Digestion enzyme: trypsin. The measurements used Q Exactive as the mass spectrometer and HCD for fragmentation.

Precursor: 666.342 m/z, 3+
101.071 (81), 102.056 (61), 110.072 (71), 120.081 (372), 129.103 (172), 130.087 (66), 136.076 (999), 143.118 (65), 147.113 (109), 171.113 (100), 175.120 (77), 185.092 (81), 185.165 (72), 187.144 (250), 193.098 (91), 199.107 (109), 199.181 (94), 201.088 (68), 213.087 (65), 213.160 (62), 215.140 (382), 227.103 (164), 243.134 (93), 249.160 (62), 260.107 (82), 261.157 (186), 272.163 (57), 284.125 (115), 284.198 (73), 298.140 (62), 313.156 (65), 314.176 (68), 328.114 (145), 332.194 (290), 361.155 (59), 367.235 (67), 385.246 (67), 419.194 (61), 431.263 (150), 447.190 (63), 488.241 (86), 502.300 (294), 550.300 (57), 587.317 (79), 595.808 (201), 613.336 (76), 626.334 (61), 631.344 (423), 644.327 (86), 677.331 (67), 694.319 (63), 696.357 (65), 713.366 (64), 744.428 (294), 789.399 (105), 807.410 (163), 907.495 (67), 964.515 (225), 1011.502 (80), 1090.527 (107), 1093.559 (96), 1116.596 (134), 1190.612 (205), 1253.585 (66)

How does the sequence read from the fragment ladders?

The precursor at m/z 666.342, charge 3+, has a neutral mass of 1996.004 Da.

The y series goes from the C-terminus, and its starting value is water plus a proton (19.018):
y1 147.113: +128.095 = K
y2 261.157: +114.044 = N
y3 332.194: +71.037 = A
y4 431.263: +99.069 = V
y5 502.300: +71.037 = A
y6 631.344: +129.044 = E
y7 744.428: +113.084 = L/I
y8 907.495: +163.067 = Y
y9 964.515: +57.020 = G
y10 1093.559: +129.044 = E
y11 1190.612: +97.053 = P
Difference between MH+ and the last y ion: 806.40 = an unread stretch

b ions, from the N-terminus, starting at a proton (1.007):
b2 171.113: +170.106 = a gap, perhaps A + V, or G + L/I
b3 284.198: +113.085 = L/I
b4 385.246: +101.048 = T
b? 807.410: +422.164 = an unread stretch
b? 1090.527: +283.117 = a gap, perhaps P + W
b? 1253.585: +163.058 = Y

These steps get as far as <gap 170.106>LT<gap 422.164>PEGYLEAVANK, leaving the gaps open. Mass does not tell L from I, so L stands for either.

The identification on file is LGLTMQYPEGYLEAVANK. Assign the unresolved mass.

Gap 170.106 -> LG (170.106)
Gap 422.164 -> MQY (422.162)
The peptide's calculated mass is 1995.998 Da.

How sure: 99%
Annotation: 101.071 imm. Q; 102.056 imm. E; 129.103 y1-18; 130.087 y1-17; 136.076 imm. Y; 143.118 a2; 147.113 y1; 171.113 b2; 187.144 int LT-28; 199.107 int PE-28; 201.088 int EA; 215.140 int LT; 227.103 int PE; 243.134 int LE; 260.107 int MQ; 261.157 y2; 272.163 int GLT; 284.125 int PEG; 284.198 b3; 332.194 y3; 361.155 int TMQ; 367.235 b4-18; 385.246 b4; 431.263 y4; 447.190 int YPEG; 502.300 y5; 595.808 y11^2+; 613.336 y6-18; 626.334 b6-18; 631.344 y6; 744.428 y7; 789.399 b7-18; 807.410 b7; 907.495 y8; 964.515 y9; 1090.527 b10; 1093.559 y10; 1190.612 y11; 1253.585 b11